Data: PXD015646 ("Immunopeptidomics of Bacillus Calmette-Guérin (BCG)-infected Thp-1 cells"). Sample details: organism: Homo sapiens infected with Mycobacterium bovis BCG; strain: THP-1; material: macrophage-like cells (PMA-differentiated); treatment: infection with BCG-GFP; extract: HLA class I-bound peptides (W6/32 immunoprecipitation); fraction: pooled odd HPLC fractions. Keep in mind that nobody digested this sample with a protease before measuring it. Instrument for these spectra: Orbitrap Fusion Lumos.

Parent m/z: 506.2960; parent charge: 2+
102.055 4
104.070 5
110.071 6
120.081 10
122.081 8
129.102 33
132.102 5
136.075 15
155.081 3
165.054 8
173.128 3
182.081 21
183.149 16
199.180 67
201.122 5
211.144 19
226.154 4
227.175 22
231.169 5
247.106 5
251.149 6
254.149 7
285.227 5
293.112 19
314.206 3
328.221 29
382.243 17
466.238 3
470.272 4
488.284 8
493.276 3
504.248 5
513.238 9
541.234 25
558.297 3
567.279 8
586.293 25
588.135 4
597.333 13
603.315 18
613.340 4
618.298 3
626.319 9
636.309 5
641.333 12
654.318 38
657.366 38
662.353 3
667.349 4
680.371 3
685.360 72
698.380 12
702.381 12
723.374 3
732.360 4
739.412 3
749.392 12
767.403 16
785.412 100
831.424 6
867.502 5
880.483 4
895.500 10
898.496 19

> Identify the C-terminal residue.
Leucine or isoleucine [L/I].

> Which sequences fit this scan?
- LLSTSQHLL (confident)

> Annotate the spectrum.
110.071 H immonium, 132.102 y1, 199.180 a2, 227.175 b2, 314.206 b3, 382.243 y3, 466.238 int(SQHL), 493.276 y4-NH3, 597.333 y5, 680.371 y6-H2O, 698.380 y6, 739.412 a7, 749.392 b7-H2O, 767.403 b7, 785.412 y7, 880.483 b8, 898.496 y8

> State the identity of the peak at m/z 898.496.
At m/z 898.496: y8, corresponding to the last 8 residues (LSTSQHLL), charge 1+.

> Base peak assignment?
What appears at m/z 785.412 is y7, namely the last 7 residues (STSQHLL), charge 1+.

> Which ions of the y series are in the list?
y1, y3, y5, y6, y7 and y8.

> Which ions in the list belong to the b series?
b2, b3, b7 and b8.